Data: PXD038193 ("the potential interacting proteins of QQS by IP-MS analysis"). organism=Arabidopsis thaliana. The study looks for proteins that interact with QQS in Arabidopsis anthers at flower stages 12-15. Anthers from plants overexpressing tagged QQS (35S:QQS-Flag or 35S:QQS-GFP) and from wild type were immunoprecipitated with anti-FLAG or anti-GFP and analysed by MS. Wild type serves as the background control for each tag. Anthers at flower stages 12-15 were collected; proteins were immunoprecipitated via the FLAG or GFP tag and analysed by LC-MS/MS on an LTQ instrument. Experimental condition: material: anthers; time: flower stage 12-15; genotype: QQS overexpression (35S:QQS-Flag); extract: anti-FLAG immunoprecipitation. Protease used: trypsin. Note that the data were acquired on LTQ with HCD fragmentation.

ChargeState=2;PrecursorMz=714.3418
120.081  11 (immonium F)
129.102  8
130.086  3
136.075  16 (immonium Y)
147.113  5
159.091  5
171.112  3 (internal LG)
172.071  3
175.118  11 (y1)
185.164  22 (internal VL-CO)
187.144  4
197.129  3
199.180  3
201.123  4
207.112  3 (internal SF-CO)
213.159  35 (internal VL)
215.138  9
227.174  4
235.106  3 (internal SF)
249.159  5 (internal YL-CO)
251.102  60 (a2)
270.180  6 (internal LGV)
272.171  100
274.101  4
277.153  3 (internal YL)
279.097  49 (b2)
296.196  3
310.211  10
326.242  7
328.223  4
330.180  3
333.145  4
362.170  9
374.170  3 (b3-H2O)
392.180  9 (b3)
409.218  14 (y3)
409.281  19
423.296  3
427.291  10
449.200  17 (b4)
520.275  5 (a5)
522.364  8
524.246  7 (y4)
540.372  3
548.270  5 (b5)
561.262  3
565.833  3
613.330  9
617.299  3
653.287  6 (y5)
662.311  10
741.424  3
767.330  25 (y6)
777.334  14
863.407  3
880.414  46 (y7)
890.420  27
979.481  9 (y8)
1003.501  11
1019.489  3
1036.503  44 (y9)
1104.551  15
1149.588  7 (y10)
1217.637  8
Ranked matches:
#1 DYLGVLNEDSFR, 99%
Modifications: none | Formula: C63H94N16O22 | Precursor mass error: -2.7 ppm | Explained intensity: 55% | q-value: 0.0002 | Protein: AP-4 complex subunit mu (AP4M, Q9SB50) | Protein positions: 95-106 | Neutral mass: 1426.669 Da | Order not shown by the fragments: D1-Y2, S10-F11